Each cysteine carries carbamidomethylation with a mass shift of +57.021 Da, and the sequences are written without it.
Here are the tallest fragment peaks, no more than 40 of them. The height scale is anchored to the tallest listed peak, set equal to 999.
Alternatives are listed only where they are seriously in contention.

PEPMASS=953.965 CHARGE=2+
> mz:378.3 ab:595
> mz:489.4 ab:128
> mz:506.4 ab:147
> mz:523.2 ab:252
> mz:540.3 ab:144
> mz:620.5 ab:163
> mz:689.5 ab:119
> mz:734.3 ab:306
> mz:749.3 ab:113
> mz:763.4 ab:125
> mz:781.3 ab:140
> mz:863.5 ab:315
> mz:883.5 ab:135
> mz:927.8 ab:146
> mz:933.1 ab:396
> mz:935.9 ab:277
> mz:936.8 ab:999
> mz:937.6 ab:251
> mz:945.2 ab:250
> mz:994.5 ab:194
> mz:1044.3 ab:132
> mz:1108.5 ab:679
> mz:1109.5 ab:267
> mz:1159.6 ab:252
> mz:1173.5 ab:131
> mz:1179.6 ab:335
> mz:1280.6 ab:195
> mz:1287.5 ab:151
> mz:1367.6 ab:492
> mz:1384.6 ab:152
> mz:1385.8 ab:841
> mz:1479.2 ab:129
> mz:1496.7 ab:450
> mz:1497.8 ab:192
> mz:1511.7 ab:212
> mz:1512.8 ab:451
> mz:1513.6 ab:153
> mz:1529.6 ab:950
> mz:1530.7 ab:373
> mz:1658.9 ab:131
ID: SPLIESTANMENNQPQK[Label:13C(6)] 99%
Modified residues: a heavy SILAC label on K17; Bond coverage: 11 of 16; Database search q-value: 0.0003; Protein match: Protein phosphatase 1 regulatory subunit 12A (Ppp1r12a, Q9DBR7); Residues: 299-315; Precursor neutral mass: 1905.915 Da
Matched peaks: 378.3 is y(3)+, 506.4 is y(4)+, 620.5 is y(5)+, 734.3 is y(6)+, 863.5 is y(7)+, 994.5 is y(8)+, 1108.5 is y(9)+, 1179.6 is y(10)+, 1280.6 is y(11)+, 1367.6 is y(12)+, 1496.7 is y(13)+, 749.3 is y(13)++, 540.3 is b(5)+, 1044.3 is b(10)+, 1173.5 is b(11)+, 1287.5 is b(12)+, 1529.6 is b(14)+, 781.3 is b(8)-H2O+, 1384.6 is b(13)-NH3+, 1511.7 is b(14)-H2O+, 945.2 is p-H2O++, 1109.5 is y(9)+ iso1, 1497.8 is y(13)+ iso1, 1530.7 is b(14)+ iso1

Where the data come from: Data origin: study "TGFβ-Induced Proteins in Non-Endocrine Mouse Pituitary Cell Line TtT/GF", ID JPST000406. The sample was taken from Mus musculus. Experimental condition: strain: TtT/GF; material: cultured cells; silac mix: vehicle (light) and SB431542 TGFβ receptor I inhibitor (heavy); fraction: fraction 4. Protein cleavage by trypsin. Analysis was carried out on LTQ Orbitrap. Fragment masses are of low resolution, good to about 0.5 m/z.